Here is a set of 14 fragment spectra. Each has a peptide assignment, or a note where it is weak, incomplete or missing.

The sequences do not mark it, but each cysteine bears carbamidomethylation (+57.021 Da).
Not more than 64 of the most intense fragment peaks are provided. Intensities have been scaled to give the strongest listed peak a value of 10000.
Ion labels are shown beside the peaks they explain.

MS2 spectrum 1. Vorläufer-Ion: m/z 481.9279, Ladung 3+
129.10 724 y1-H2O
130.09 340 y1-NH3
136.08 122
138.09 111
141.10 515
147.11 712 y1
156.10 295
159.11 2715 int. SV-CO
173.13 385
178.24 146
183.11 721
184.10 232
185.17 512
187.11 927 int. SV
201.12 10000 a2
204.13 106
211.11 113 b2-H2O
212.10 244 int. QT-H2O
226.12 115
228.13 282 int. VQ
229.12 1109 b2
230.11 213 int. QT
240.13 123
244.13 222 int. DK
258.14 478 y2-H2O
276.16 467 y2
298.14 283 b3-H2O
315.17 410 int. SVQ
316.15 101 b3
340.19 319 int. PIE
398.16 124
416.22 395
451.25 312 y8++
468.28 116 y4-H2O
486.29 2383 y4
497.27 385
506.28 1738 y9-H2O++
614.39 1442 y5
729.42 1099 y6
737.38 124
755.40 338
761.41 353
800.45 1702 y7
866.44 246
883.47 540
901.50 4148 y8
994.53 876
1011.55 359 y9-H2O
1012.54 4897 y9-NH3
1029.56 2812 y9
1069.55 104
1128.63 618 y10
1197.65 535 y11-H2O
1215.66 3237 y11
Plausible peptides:
- DLSVQTADKPIEK, very strong
Modified residues: none | Mass error: +0.1 ppm | Cleavages seen: 10 of 12 | Neutral mass: 1442.762 Da | Order taken from the database: D1-L2, P10-I11

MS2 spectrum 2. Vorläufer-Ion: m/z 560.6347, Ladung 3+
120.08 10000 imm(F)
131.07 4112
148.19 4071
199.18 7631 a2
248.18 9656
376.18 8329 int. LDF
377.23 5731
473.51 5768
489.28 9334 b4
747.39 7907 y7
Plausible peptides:
- ILDFIPSFDSVADLK, weak
Neutral mass: 1678.882 Da

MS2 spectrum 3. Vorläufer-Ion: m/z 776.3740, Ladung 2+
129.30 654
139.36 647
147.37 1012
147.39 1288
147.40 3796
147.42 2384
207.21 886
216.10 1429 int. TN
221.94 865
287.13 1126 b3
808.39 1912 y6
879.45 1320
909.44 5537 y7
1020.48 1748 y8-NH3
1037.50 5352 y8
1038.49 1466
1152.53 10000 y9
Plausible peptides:
- ATNLDQTENNYIR, strong
Modified residues: none | Mass error: +0.6 ppm | Cleavages seen: 5 of 12 | Neutral mass: 1550.733 Da | Order taken from the database: A1-N3, E8-R13

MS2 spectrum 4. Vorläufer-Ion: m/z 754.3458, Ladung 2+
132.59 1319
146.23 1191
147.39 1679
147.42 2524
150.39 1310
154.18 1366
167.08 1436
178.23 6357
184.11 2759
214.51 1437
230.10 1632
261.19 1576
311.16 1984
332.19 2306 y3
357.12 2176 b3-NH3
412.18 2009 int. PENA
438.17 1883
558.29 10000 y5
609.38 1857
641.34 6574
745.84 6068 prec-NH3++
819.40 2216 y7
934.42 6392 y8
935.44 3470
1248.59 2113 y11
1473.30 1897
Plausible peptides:
- QMNSIDFNPENAK, strong
Modified residues: none | Mass error: -0.2 ppm | Cleavages seen: 5 of 12 | Neutral mass: 1506.677 Da | Order taken from the database: Q1-M2, N3-I5, F7-N8, P9-E10, N11-K13

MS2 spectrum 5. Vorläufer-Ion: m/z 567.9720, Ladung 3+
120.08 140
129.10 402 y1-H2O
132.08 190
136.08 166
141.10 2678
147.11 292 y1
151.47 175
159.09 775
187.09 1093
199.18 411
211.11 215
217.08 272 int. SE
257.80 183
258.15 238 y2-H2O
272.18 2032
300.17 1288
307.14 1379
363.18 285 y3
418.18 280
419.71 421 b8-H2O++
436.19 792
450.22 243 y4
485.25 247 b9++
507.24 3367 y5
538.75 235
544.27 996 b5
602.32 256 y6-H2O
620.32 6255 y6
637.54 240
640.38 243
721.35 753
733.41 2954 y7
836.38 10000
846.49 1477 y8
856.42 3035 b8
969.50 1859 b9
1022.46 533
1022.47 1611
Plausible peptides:
- NKVDSPSQLIIGSSEK, very strong
Modified residues: none | Mass error: -0.2 ppm | Cleavages seen: 8 of 15 | Neutral mass: 1700.894 Da | Order taken from the database: N1-S5, P6-Q8, S14-E15

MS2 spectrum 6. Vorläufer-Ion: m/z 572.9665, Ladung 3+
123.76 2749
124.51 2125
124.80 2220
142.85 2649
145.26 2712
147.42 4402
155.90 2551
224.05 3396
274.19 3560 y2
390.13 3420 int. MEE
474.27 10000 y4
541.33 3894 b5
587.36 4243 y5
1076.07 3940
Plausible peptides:
- NLLSLMEEEALEAVR, strong
Modified residues: none | Mass error: +0.7 ppm | Cleavages seen: 4 of 14 | Neutral mass: 1715.878 Da | Order taken from the database: N1-L5, M6-A10, E12-A13, V14-R15

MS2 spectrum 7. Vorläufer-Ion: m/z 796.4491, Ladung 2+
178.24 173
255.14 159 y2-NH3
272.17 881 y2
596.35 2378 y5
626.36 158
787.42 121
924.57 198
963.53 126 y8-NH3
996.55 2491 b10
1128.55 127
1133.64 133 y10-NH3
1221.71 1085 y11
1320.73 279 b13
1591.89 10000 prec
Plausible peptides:
- AALDAAVLRDPLNPR, weak
Neutral mass: 1590.884 Da

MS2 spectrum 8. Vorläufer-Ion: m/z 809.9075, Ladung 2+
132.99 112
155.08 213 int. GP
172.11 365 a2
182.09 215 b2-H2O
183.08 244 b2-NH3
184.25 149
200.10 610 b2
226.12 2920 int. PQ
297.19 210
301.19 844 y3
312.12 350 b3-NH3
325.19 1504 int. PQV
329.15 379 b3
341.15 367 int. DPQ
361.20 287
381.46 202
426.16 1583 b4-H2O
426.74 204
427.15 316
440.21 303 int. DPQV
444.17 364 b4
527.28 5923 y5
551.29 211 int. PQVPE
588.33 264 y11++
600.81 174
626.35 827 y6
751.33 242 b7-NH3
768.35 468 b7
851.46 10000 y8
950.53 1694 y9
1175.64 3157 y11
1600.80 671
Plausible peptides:
- QAEDPQVPQVPEGPK, very strong
Modified residues: none | Mass error: +0.4 ppm | Cleavages seen: 8 of 14 | Neutral mass: 1617.800 Da | Order taken from the database: Q1-A2, P5-Q6, P8-Q9, P11-E12, G13-K15

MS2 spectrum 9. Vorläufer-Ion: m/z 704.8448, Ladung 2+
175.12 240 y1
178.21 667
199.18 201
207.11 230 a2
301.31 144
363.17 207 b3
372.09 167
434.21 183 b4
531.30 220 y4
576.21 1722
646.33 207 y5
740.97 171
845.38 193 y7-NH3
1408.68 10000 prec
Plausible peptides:
- AYQALTDDEARR, strong
Modified residues: none | Mass error: +0.6 ppm | Cleavages seen: 5 of 11 | Neutral mass: 1407.675 Da | Order taken from the database: A1-Q3, L5-D7, E9-R11

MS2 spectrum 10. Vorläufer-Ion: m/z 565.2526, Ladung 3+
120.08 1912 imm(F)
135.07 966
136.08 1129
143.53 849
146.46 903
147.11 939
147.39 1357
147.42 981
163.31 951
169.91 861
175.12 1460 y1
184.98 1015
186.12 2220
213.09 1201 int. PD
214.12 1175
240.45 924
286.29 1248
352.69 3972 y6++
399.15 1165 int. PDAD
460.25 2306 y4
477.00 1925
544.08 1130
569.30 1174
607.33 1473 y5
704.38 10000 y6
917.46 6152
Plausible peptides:
- SNQPDADFDPFGLDR, strong
Modified residues: none | Mass error: -1.2 ppm | Cleavages seen: 4 of 14 | Neutral mass: 1692.736 Da | Order taken from the database: S1-D9, G12-D14

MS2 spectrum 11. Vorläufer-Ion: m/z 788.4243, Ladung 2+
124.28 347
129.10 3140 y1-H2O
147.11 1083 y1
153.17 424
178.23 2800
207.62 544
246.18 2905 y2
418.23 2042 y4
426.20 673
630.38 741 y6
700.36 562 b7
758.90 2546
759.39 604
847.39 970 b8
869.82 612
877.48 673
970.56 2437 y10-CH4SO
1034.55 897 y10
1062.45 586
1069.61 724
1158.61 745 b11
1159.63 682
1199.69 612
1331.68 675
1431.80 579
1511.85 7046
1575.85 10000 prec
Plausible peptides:
- KANEVASM[Oxidation]VLVGDVK, very strong
Modified residues: oxidation on M8 | Mass error: +0.2 ppm | Cleavages seen: 7 of 14 | Neutral mass: 1574.834 Da | Order taken from the database: K1-V5, A6-S7, L10-V11, G12-D13

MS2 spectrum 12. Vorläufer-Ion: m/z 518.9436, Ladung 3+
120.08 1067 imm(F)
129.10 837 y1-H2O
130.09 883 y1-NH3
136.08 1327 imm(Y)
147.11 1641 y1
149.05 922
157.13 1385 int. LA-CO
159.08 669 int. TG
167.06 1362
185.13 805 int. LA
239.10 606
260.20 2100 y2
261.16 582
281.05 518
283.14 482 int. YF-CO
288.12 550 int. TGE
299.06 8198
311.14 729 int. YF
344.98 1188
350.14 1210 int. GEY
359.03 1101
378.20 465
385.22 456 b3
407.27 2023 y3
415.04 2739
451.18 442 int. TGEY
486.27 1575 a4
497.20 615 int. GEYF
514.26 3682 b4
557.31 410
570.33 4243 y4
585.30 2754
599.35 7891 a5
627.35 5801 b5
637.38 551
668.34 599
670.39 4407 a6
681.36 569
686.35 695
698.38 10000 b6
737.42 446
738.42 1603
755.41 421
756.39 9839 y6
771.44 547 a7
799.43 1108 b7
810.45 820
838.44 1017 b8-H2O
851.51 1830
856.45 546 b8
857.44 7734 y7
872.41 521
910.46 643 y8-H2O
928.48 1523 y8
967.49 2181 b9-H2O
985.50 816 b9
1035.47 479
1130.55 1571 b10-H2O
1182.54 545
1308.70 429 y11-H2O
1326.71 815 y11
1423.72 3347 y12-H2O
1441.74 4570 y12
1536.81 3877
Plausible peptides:
- IDRELATGEYFLK, very strong
Modified residues: none | Mass error: +0.0 ppm | Cleavages seen: 12 of 12 | Neutral mass: 1553.809 Da | Order taken from the database: none

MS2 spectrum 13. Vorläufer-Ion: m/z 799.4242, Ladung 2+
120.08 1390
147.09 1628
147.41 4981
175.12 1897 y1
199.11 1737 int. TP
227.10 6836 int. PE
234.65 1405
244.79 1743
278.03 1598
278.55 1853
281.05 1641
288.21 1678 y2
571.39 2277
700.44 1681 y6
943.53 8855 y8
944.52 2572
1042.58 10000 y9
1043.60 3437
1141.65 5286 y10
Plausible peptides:
- ETPEVVENALVELR, strong
Modified residues: none | Mass error: -1.3 ppm | Cleavages seen: 6 of 13 | Neutral mass: 1596.834 Da | Order taken from the database: E1-E4, E7-N8, A9-E12

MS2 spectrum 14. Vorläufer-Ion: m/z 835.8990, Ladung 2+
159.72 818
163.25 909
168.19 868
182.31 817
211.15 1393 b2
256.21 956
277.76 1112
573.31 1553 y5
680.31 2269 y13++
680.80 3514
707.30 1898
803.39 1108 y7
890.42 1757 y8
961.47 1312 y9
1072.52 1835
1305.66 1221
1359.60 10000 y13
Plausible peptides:
- LPTPGDEASTEPDVSR, strong
Modified residues: none | Mass error: +2.4 ppm | Cleavages seen: 6 of 15 | Neutral mass: 1669.783 Da | Order taken from the database: L1-P2, P4-E7, T10-E11, P12-R16

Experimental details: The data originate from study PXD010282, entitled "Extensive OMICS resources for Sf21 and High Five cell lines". Species listed for the study: Spodoptera frugiperda and Trichoplusia ni. Proteolysis: trypsin. Processing: isotope clusters collapsed and converted to charge 1; other peaks left as measured.